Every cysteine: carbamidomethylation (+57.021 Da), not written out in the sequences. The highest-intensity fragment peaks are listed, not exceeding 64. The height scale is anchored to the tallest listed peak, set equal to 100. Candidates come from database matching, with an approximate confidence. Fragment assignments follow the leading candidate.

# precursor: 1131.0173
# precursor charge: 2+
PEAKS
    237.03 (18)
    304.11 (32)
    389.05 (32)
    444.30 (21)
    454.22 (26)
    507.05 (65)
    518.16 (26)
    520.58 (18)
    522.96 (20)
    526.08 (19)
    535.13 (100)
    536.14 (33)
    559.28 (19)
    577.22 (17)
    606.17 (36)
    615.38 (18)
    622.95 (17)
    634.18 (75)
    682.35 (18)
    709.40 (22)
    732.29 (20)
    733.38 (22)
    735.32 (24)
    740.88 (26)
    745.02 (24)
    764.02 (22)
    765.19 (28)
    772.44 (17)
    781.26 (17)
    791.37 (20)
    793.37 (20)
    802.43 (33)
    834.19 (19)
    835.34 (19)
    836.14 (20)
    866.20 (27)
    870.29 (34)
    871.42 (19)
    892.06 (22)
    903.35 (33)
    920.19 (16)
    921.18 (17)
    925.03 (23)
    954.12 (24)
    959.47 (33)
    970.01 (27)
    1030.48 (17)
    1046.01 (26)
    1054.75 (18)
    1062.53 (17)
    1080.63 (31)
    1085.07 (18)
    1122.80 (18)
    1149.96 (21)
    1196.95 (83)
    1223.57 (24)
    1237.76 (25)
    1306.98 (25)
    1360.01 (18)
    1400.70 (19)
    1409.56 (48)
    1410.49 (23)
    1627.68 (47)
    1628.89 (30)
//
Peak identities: y2 +ER = 304.11 | y6 = 732.29 | y8 +NL = 959.47 | y10 +TY = 1223.57 | y12 +SV = 1409.56 | y14 +MS = 1627.68 | b5 = 535.13 | b6 +V = 634.18 | b7 +M = 765.19 | b5-NH3 = 518.16 | b8-H2O = 834.19 | b8-NH3 = 835.34 | a5 = 507.05 | a6 = 606.17 | b5 M+1 = 536.14 | y12 M+1 = 1410.49
Best match: [-17.0265]-QGNDHVMSSVTYNLSNNLER [99%]
Chemical formula: C93H145N29O35S
Error: +1.0 ppm
Share of listed intensity explained: 36%
Cleavages seen: 8 of 19
Source protein: Periplasmic protein TonB links inner and outer membranes-like (Tery_2593, Q111N4)
Species: Trichodesmium erythraeum

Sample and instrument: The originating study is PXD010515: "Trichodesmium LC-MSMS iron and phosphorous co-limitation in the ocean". Sample origin: Trichodesmium erythraeum IMS101. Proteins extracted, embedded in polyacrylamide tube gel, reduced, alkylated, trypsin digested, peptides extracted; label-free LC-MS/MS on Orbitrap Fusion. Recorded for this sample: strain: IMS101. Proteolytic enzyme: trypsin. Spectra from Orbitrap Fusion. Fragment m/z values are accurate only to about 0.5.